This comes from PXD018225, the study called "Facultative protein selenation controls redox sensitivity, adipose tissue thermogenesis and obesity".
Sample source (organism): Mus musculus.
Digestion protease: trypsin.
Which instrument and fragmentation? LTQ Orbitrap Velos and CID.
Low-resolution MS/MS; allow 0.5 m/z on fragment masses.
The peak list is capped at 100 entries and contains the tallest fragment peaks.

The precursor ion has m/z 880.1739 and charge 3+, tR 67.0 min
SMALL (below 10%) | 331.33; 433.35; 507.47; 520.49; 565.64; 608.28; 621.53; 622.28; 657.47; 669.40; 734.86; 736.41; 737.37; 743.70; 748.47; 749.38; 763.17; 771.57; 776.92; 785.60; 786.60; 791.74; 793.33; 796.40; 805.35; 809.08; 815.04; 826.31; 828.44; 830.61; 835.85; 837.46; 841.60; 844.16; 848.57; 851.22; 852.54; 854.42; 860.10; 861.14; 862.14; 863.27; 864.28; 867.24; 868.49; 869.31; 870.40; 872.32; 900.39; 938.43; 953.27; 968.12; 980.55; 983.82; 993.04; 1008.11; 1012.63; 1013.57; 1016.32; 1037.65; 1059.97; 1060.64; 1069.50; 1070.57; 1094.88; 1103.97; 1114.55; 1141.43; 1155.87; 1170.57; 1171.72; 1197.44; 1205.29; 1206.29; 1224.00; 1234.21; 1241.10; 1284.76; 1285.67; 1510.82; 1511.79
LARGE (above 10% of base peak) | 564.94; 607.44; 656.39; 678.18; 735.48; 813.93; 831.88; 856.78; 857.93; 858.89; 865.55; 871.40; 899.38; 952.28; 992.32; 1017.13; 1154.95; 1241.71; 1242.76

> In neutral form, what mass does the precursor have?
2637.500 Da. Working: subtract the proton mass 1.00728 from the m/z, then multiply by 3.

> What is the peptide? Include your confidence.
[+229.1629]-TPLDK[+229.1629]DLINTGIYESSGK[+229.1629], secure

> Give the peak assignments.
331.33 b1, 433.35 y2, 564.94 b6^2+, 607.44 y4, 608.28 y4 isotope, 621.53 b7^2+, 656.39 b4, 657.47 b4 isotope, 678.18 b8^2+, 785.60 b10^2+, 813.93 b11^2+ or y13^2+, 899.38 y6, 900.39 y6 isotope, 952.28 b13^2+, 992.32 y14^2+, 1012.63 y7, 1069.50 y8, 1070.57 y8 isotope, 1154.95 y17^2+, 1170.57 y9, 1171.72 y9 isotope, 1241.71 b7, 1284.76 y10, 1285.67 y10 isotope, 1510.82 y12, 1511.79 y12 isotope